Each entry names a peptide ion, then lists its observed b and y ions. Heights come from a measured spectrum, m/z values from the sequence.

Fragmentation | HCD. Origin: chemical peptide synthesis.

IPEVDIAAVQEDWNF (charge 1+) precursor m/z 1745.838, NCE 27
554.282 = 76 [b5]
667.366 = 41 [b6]
738.403 = 49 [b7]
809.440 = 91 [b8]
908.509 = 100 [b9]
1036.567 = 38 [b10]
1165.610 = 21 [b11]
1280.637 = 49 [b12]
1466.716 = 17 [b13]

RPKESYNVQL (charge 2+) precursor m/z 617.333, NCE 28
132.102 = 4 [y1]
254.161 = 15 [b2]
260.160 = 44 [y2]
359.229 = 6 [y3]
381.201 = 1 [b6++]
382.256 = 3 [b3]
438.222 = 11 [b7++]
473.272 = 1 [y4]
487.756 = 58 [b8++]
511.299 = 9 [b4]
551.786 = 100 [b9++]
598.331 = 5 [b5]
761.394 = 13 [b6]
875.437 = 40 [b7]
974.505 = 99 [b8]
980.505 = 2 [y8]
1077.557 = 1 [y9]
1102.564 = 6 [b9]

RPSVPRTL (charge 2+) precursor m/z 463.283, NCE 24
132.102 = 8 [y1]
233.150 = 12 [y2]
347.211 = 48 [b6++]
385.232 = 11 [y7++]
397.735 = 19 [b7++]
440.262 = 30 [b4]
769.457 = 100 [y7]

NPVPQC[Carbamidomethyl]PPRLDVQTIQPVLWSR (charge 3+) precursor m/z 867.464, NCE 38
175.119 = 24 [y1]
212.103 = 25 [b2]
262.151 = 7 [y2]
311.171 = 36 [b3]
448.230 = 10 [y3]
561.314 = 8 [y4]
637.819 = 9 [b11++]
757.436 = 36 [y6]
885.494 = 15 [y7]
953.039 = 32 [y16++]
998.578 = 8 [y8]
1033.054 = 14 [y17++]
1099.626 = 7 [y9]
1145.610 = 100 [y19++]
1274.631 = 6 [b11]
1326.753 = 21 [y11]

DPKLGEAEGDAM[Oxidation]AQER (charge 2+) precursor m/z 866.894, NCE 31
175.119 = 2 [y1]
213.087 = 4 [b2]
341.182 = 10 [b3]
454.266 = 12 [b4]
503.257 = 1 [y4]
511.287 = 1 [b5]
640.330 = 1 [b6]
711.367 = 1 [b7]
721.330 = 9 [y6]
760.854 = 11 [y14++]
809.380 = 100 [y15++]
893.378 = 10 [y8]
897.431 = 5 [b9]
1022.421 = 8 [y9]
1093.458 = 13 [y10]
1222.500 = 3 [y11]
1279.522 = 24 [y12]
1392.606 = 10 [y13]